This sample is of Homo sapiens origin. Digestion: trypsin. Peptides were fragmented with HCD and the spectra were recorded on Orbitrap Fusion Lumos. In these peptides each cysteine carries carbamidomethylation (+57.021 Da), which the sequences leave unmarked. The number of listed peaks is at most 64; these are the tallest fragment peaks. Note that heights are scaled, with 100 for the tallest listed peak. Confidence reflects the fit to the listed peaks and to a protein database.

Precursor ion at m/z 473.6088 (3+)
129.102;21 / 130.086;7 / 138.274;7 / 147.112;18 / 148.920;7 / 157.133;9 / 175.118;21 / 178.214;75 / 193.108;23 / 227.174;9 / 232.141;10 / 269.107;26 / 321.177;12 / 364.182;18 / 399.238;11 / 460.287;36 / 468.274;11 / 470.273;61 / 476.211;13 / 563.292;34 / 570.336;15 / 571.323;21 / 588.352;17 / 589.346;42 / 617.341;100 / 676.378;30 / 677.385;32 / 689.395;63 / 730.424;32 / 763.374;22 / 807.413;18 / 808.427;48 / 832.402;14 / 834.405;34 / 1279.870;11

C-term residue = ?
The residue is lysine (K).

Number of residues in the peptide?
The peptide is 11 residues long.

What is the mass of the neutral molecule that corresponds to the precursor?
Subtract 1.00728 from the m/z and multiply the result by 3: 1417.805 Da.

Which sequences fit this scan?
* RLEAFLTQK(gg)AK, 99%

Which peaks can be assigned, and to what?
147.112  y1
460.287  y3
588.352  y4
689.395  y5
399.238  b3
470.273  b4
617.341  b5
730.424  b6
129.102  y1-H2O
130.086  y1-NH3
570.336  y4-H2O
571.323  y4-NH3
589.346  a5

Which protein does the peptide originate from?
Dual specificity mitogen-activated protein kinase kinase 2 (MAP2K2, P36507), residues 53 to 63.

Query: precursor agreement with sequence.
The error is +0.3 ppm, given a calculated m/z of 473.6087.

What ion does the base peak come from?
The ion b5 gives the peak at m/z 617.341; it corresponds to the first 5 residues (RLEAF), charge 1+.

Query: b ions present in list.
b3, b4, b5 and b6.